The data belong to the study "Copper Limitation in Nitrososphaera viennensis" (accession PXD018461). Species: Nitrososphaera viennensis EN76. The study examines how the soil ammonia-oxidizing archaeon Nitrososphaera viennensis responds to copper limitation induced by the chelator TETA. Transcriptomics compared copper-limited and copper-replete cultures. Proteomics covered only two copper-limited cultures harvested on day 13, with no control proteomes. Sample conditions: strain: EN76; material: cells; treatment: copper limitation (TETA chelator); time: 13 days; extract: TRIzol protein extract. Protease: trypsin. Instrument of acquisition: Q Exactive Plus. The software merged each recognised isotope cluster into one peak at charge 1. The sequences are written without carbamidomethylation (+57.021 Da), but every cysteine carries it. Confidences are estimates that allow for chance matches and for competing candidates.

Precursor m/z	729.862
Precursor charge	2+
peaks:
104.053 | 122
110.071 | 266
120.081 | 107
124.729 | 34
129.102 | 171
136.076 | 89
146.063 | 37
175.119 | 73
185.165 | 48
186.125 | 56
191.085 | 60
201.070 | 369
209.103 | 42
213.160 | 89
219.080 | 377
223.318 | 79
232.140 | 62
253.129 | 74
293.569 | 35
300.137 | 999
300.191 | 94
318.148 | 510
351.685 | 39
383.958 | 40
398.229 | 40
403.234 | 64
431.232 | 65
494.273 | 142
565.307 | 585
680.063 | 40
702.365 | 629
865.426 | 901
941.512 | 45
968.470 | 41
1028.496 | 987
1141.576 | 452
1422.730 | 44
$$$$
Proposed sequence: MSVLYYHAYVGR
ID confidence: 99%
Chemical formula: C68H99N17O17S | Explained intensity: 89% | Bond coverage: 9 of 11 | Protein: NH(3)-dependent NAD(+) synthetase (nadE, A0A060HL98) | Position in protein: 139-150
Labelled peaks: 300.137 b(3)-H2O, 1028.496 y(8), 865.426 y(7), 702.365 y(6), 565.307 y(5), 318.148 b(3), 1141.576 y(9), 219.080 b(2), 201.070 b(2)-H2O, 110.071 imm(H), 494.273 y(4), 104.053 imm(M), 300.191 internal-SVL, 213.160 internal-VL, 136.076 imm(Y), 175.119 y(1), 431.232 b(4), 403.234 a(4), 232.140 y(2), 191.085 a(2), 185.165 internal-VL-CO, 209.103 internal-HA, 351.685 y(6)++